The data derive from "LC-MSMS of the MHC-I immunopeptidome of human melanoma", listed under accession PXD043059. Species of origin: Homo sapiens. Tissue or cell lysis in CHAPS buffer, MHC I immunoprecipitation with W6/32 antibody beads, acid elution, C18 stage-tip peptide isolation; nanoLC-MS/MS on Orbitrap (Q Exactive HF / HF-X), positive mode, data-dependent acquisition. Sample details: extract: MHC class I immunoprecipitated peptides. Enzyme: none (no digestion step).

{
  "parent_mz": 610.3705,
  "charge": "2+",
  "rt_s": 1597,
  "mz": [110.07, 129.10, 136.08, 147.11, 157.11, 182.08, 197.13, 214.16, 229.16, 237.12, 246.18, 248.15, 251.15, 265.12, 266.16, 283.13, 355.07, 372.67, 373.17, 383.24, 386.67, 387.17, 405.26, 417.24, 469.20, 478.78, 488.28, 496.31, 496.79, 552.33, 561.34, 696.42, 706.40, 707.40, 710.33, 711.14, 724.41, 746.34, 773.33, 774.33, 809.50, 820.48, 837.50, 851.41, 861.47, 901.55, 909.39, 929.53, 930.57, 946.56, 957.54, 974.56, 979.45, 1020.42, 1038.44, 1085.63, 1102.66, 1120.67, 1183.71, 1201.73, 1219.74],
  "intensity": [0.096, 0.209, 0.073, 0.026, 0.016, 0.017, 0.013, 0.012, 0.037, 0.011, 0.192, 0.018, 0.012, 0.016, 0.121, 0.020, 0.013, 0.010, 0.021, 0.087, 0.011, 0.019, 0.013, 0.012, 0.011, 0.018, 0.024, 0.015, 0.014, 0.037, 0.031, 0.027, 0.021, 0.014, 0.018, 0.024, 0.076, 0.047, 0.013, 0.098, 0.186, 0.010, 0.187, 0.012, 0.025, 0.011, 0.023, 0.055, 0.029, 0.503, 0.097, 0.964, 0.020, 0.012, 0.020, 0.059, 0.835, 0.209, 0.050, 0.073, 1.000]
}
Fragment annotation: Imm-H 110.07, Imm-Y 136.08, y2-NH3 229.16, y2 246.18, internal-IH 251.15, internal-HK 266.16, y3 383.24, a3 405.26, b7-H2O²⁺ 478.78, a5 696.42, b5-H2O 706.40, b5 724.41, a6 809.50, b6 837.50, a7 946.56, b7-NH3 957.54, b7 974.56, b8-NH3 1085.63, b8 1102.66, precursor 1219.74
Proposed peptide: RIYKYIHKV - 99%
Elemental formula: C59H94N16O12 | Monoisotopic mass: 1218.7237 Da | Share of listed intensity explained: 77% | Backbone bonds with an ion: 4 of 8 | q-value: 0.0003 | Protein's organism: Homo sapiens | Measured neutral mass: 1218.726 Da | Stretches of unproven order: R1-Y5